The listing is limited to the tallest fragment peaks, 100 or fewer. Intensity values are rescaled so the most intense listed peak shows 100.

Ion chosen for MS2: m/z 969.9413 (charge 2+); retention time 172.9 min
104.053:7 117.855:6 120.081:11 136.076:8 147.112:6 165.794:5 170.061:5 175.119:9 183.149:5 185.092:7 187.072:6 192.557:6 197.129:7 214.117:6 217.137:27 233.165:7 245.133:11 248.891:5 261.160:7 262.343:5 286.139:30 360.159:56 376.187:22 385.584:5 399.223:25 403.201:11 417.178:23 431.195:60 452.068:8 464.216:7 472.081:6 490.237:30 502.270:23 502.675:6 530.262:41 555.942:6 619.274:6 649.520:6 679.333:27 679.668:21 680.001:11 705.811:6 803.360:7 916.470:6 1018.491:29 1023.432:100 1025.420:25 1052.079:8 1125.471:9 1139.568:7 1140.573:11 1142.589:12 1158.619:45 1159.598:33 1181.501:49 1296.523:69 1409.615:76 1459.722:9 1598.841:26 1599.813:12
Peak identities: 104.053 -> imm(M) | 120.081 -> imm(F) | 175.119 -> y1+ | 187.072 -> internal-DA | 217.137 -> a2+ | 245.133 -> b2+ | 286.139 -> internal-DAV | 360.159 -> b3+ | 399.223 -> internal-LDAV | 403.201 -> a4+ | 431.195 -> b4+ | 490.237 -> y5+ | 502.270 -> a5+ | 530.262 -> b5+ | 619.274 -> y6+ | 1023.432 -> y9+ | 1181.501 -> y11+ | 1296.523 -> y12+ | 1409.615 -> y13+
ID: MLDAVIDGTPC[Carbamidomethyl]FEGGNSR 99%
PTMs: carbamidomethylation on C11
Molecular formula: C80H127N23O29S2
Calculated monoisotopic mass: 1937.8611 Da
Mass error: +3.6 ppm
Intensity explained: 58%
Backbone bonds with an ion: 10 of 17
Observed mass: 1937.868 Da
Order not shown by the fragments: M1-L2, G8-T9, P10-F12, G14-S17

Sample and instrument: Sample source (organism): Homo sapiens. Conditions of this sample: material: cell line; strain: IOSE7675. The digesting enzyme was trypsin. Peptide fragmentation: HCD.